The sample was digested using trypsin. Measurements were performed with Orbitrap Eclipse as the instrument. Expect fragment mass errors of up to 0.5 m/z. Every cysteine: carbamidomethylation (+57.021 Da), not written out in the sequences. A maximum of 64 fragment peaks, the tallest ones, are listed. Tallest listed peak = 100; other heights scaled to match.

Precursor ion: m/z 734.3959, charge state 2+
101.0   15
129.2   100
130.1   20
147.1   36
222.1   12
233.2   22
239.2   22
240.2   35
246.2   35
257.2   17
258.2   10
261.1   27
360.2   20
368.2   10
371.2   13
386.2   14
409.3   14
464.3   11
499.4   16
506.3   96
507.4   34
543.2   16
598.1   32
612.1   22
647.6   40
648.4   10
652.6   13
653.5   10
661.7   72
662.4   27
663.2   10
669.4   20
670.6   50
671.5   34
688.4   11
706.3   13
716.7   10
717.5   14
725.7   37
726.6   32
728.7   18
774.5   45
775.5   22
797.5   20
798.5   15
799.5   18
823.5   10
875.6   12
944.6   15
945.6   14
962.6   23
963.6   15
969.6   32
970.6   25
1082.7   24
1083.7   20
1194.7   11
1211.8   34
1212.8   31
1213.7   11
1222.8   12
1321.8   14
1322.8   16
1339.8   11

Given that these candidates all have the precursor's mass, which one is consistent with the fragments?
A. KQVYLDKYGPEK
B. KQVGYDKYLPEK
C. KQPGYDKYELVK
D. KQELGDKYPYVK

Best fit: D
Compare the matched b and y ions: 8 for A, 7 for B, 11 for C and 21 for D.

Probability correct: 0.99
Peaks accounted for:
101.0 a1
129.2 y1-H2O
147.1 y1
239.2 b2-H2O
240.2 b2-NH3
246.2 y2
257.2 b2
368.2 b3-H2O
386.2 b3
409.3 y3
499.4 b4
506.3 y4
507.4 y4 13C
612.1 b10++
661.7 b11++ or y11-H2O++
669.4 y5
670.6 y11++
725.7 parent-H2O++
797.5 y6
799.5 b7
944.6 b8-H2O
962.6 b8
963.6 b8 13C
969.6 y8
970.6 y8 13C
1082.7 y9
1083.7 y9 13C
1194.7 y10-NH3 or a10
1211.8 y10
1212.8 y10 13C
1222.8 b10
1321.8 b11
1322.8 y11-NH3
1339.8 y11